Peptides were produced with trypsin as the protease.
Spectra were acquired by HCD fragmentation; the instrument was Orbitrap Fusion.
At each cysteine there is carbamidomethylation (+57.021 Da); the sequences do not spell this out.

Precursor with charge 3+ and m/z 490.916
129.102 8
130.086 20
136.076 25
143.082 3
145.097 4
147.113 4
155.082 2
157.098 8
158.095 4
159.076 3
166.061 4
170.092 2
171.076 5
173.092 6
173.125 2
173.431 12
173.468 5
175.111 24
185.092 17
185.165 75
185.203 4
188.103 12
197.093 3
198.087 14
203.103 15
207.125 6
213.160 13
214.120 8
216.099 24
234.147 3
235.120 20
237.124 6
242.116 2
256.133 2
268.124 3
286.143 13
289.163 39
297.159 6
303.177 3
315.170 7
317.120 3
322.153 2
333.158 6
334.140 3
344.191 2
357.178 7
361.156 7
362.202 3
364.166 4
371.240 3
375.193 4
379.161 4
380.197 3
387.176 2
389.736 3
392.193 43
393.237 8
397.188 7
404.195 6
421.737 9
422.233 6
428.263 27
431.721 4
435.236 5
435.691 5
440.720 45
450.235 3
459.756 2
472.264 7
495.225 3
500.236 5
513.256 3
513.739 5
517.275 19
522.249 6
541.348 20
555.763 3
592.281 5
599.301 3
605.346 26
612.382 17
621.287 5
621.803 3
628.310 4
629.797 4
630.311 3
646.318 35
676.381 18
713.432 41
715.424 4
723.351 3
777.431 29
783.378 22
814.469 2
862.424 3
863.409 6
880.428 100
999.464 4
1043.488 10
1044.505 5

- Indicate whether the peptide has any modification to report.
  No.

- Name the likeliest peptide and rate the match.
  * LVNTYPHELDGGR (confidence 0.99)

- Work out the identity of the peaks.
  136.076 → Imm-Y
158.095 → y1-NH3
185.165 → a2
188.103 → internal NT-CO
198.087 → internal NT-H2O
207.125 → internal PH-CO
213.160 → b2
214.120 → internal VN
216.099 → internal NT
235.120 → internal PH
286.143 → internal LDG
289.163 → y3
297.159 → internal VNT-H2O
315.170 → internal VNT
364.166 → internal PHE
379.161 → internal NTY
380.197 → internal HEL
392.193 → y7 2+
404.195 → y4
440.720 → y8 2+
495.225 → internal HELD
513.739 → y9-NH3 2+
517.275 → y5
522.249 → y9 2+
621.287 → y11-NH3 2+
628.310 → y6-H2O
629.797 → y11 2+
646.318 → y6
783.378 → y7
862.424 → y8-H2O
863.409 → y8-NH3
880.428 → y8
1043.488 → y9